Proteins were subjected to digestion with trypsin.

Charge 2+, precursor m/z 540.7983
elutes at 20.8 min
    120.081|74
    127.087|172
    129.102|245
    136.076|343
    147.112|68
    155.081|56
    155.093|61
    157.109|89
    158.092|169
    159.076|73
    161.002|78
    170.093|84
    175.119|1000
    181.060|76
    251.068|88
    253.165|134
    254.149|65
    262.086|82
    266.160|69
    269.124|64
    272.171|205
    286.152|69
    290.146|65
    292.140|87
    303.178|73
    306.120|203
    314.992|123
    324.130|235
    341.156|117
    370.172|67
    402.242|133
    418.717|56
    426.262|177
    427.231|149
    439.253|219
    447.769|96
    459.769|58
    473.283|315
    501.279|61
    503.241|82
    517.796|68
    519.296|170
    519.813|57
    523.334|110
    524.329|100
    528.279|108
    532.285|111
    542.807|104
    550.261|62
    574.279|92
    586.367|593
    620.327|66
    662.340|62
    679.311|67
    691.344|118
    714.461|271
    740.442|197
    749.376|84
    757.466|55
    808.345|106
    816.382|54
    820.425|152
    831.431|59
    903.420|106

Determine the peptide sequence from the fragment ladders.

The precursor, m/z 540.7983 with charge state 2+, has neutral mass 1079.582 Da.

Beginning at water plus a proton (19.018), read the y ions from the C-terminus:
y1 175.119: +156.101 = R
y2 303.178: +128.059 = Q
y3 402.242: +99.064 = V
y4 473.283: +71.041 = A
y5 586.367: +113.084 = L/I
y6 757.466: +171.099 = K(+43.01)
Subtracting the last y ion from MH+: 323.12 = perhaps H + W (order unknown)

Together the steps give (323.12 Da)K(+43.01)LAVQR, with each open stretch written as its mass. Any L could be I.

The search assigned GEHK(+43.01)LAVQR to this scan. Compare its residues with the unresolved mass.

323.12: GEH, 323.123 by calculation
Its calculated mass is 1079.584 Da, and the precursor gives 1079.582.

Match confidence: fairly high
Peaks accounted for:
m/z 175.119: y1
m/z 303.178: y2
m/z 402.242: y3
m/z 473.283: y4
m/z 586.367: y5
m/z 757.466: y6
m/z 447.769: y7 2+
m/z 324.130: b3
m/z 157.109: y1-H2O
m/z 158.092: y1-NH3
m/z 286.152: y2-NH3
m/z 740.442: y6-NH3
m/z 439.253: y7-NH3 2+
m/z 306.120: b3-H2O
m/z 159.076: a2
m/z 532.285: precursor-NH3 2+